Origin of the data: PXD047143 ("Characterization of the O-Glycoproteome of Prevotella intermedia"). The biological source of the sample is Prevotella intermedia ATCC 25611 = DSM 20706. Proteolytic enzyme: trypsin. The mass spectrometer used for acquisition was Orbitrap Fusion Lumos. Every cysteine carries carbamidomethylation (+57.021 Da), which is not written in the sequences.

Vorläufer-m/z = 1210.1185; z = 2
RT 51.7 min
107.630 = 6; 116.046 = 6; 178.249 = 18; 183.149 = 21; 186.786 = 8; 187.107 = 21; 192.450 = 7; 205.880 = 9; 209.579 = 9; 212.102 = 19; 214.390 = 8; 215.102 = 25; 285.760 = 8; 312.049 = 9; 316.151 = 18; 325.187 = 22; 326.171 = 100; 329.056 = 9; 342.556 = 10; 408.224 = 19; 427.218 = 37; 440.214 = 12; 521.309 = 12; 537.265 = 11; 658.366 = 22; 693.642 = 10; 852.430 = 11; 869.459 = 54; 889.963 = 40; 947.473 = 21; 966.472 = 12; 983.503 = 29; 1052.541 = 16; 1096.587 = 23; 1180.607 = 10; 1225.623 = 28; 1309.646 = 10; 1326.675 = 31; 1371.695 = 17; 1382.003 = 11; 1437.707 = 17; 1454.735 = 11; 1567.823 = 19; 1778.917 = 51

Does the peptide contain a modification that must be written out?
Modifications to report: none.

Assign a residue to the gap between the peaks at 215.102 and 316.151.
Gap of 101.049 observed, consistent with residue mass 101.048 for threonine (T).

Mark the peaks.
a2 187.107, internal PN 212.102, b2 215.102, b3 316.151, internal PNL 325.187, internal PID 326.171, y3 408.224, internal TPID 427.218, internal IDPN 440.214, y4 521.309, internal PIDPN 537.265, y5 658.366, y7-NH3 852.430, y7 869.459, y15 2+ 889.963, y16 2+ 947.473, y8-NH3 966.472, y8 983.503, y18 2+ 1052.541, y9 1096.587, y10 1225.623, y11-NH3 1309.646, y11 1326.675, y12-NH3 1437.707, y12 1454.735, y13 1567.823, y15 1778.917

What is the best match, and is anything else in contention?
DVTPIDPNLQTEINPNHLFNK (prob. 99%)

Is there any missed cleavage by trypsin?
The peptide contains none.

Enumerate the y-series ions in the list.
y3, y4, y5, y7, y8, y9, y10, y11, y12, y13, y15, y16 and y18.

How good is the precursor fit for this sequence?
The calculated m/z equals 1210.1162; accordingly, the error equals +1.9 ppm.